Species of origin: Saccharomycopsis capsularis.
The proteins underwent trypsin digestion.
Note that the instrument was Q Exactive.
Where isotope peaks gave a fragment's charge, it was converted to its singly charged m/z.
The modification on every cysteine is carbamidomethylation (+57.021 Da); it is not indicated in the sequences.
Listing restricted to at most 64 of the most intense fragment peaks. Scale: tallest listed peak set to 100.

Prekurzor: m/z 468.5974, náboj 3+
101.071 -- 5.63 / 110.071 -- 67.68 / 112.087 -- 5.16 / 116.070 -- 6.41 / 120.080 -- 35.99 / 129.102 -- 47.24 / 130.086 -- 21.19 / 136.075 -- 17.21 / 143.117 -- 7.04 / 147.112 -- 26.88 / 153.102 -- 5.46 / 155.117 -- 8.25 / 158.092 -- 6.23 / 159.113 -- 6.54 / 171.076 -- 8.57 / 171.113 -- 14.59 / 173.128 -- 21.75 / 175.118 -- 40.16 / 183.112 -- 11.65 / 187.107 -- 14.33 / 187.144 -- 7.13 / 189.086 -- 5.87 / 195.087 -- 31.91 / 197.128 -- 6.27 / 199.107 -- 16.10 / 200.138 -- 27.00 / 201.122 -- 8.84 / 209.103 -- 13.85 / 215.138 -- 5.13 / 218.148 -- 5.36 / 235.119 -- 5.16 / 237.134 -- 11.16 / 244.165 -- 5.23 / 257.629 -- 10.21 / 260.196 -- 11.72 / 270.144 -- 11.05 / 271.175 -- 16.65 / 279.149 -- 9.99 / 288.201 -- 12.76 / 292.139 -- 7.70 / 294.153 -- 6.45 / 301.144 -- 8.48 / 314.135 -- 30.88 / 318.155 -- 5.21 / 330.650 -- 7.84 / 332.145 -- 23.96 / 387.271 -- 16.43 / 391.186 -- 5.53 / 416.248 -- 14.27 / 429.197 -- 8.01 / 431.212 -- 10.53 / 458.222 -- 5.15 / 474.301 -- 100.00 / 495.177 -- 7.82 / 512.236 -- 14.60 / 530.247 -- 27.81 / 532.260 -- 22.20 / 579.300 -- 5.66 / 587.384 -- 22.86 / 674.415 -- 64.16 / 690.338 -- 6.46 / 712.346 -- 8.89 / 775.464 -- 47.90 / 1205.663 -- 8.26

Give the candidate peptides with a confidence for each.
TPHGHVTSISVIR (firm, 99%)

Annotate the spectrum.
474.301 [y4], 110.071 [immonium H], 674.415 [y6], 775.464 [y7], 175.118 [y1], 195.087 [int. HG], 530.247 [b5], 332.145 [int. HGH], 587.384 [y5], 173.128 [int. VT-CO], 271.175 [y2-NH3], 387.271 [y3], 199.107 [b2], 512.236 [b5-H2O], 171.113 [a2], 187.107 [int. SV], 288.201 [y2], 183.112 [int. VT-H2O], 237.134 [int. HV], 431.212 [int. HGHV], 712.346 [b7-H2O], 201.122 [int. VT], 171.076 [int. TS-H2O], 1205.663 [y11], 429.197 [int. PHGH], 292.139 [int. PHG], 159.113 [int. SV-CO], 294.153 [int. GHV], 158.092 [y1-NH3], 189.086 [int. TS], 318.155 [b3-H2O], 112.087 [immonium R-NH3], 235.119 [int. PH]

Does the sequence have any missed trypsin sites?
None present.

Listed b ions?
b2 and b5.

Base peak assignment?
m/z 474.301 corresponds to y4, i.e. the last 4 residues (SVIR), charge 1+.

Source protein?
Peptide alpha-N-acetyltransferase complex A subunit (DASC09_038890, A0AAV5QP90, Saccharomycopsis crataegensis), residues 106 to 118.